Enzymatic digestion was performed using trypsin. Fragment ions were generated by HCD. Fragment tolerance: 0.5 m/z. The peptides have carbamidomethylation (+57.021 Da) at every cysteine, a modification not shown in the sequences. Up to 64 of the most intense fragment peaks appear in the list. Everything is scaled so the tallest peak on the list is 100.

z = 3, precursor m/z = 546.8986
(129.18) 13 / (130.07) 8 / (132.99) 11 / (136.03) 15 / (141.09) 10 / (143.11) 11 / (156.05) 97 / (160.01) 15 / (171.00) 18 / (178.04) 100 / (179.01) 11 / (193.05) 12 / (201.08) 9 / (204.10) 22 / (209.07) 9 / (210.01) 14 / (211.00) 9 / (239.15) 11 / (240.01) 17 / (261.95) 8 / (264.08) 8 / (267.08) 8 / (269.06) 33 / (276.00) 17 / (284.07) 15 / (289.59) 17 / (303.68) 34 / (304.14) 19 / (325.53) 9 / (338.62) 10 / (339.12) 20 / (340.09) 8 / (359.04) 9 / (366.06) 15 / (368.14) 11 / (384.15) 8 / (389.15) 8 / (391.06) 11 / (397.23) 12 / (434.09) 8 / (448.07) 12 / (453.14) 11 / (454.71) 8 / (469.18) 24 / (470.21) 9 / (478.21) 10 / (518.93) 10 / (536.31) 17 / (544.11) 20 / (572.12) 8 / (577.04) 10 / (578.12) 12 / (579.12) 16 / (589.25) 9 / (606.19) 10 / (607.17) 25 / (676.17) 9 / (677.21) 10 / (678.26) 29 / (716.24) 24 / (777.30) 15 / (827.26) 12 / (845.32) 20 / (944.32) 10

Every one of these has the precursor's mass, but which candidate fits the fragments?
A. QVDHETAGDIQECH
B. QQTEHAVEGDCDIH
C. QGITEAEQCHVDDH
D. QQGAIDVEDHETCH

B (QQTEHAVEGDCDIH).

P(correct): 99%
Fragment ions: {"156.05": "y1+", "269.06": "y2+", "303.68": "b5-H2O++", "384.15": "y3+", "469.18": "b4-H2O+", "544.11": "y4+", "577.04": "y10++", "678.26": "b6-NH3+", "716.24": "y6+", "845.32": "y7+", "944.32": "y8+"}